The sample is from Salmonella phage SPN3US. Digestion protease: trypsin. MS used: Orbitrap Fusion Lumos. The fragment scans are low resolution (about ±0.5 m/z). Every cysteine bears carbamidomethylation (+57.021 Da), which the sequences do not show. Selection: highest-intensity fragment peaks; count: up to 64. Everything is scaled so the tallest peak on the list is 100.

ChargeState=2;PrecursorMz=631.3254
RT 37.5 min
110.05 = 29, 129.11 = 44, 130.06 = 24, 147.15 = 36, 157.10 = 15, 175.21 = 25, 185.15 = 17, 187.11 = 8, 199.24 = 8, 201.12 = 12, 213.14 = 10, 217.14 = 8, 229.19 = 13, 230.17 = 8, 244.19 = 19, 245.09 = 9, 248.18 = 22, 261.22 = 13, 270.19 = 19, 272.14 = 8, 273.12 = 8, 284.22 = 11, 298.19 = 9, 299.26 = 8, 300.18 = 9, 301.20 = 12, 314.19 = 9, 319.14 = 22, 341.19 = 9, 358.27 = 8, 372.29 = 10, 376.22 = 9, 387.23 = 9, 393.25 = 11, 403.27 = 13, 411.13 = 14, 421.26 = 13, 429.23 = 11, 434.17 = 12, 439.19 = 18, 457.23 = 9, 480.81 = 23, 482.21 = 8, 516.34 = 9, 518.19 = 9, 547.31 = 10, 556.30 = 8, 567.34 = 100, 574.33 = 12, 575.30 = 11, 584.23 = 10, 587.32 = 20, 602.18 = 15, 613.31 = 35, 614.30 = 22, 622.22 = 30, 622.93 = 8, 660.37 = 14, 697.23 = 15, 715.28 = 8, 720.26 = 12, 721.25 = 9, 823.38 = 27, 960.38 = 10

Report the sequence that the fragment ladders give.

Taking the precursor at m/z 631.3254 with its charge of 2+, we get a neutral mass of 1260.636 Da.

Here is the y series, read from the C-terminus and starting from water plus a proton (19.018):
y1 147.15: +128.13 = K/Q
y2 248.18: +101.03 = T
y3 319.14: +70.96 = A
y4 434.17: +115.03 = D
y5 547.31: +113.14 = L/I
y6 660.37: +113.06 = L/I
y7 823.38: +163.01 = Y
y8 960.38: +137.00 = H
Spacing between the final y ion and MH+: 301.26 = a gap (could be D + W, in either order)

b series, N-terminal end first, starting from the mass of a proton (1.007):
b 439.19: +438.18 = an open gap
b 602.18: +162.99 = Y
b 715.28: +113.10 = L/I

Partial sequence: [gap 301.26]HYLLDAT(K/Q). Mass does not tell L from I, so L stands for either.

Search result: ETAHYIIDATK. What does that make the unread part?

301.26 Da is ETA, whose residues add up to 301.127.
The peptide's calculated mass is 1260.635 Da.

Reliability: 99%
Matched peaks: 129.11 [y1-H2O], 147.15 [y1], 622.22 [prec-H2O++], 110.05 [immonium H], 823.38 [y7], 480.81 [y8++], 248.18 [y2], 319.14 [y3], 439.19 [b4], 602.18 [b5], 697.23 [b6-H2O], 660.37 [y6], 411.13 [a4], 421.26 [b4-H2O], 301.20 [y3-H2O], 434.17 [y4], 547.31 [y5], 584.23 [b5-H2O], 960.38 [y8], 213.14 [b2-H2O], 516.34 [y9++], 715.28 [b6]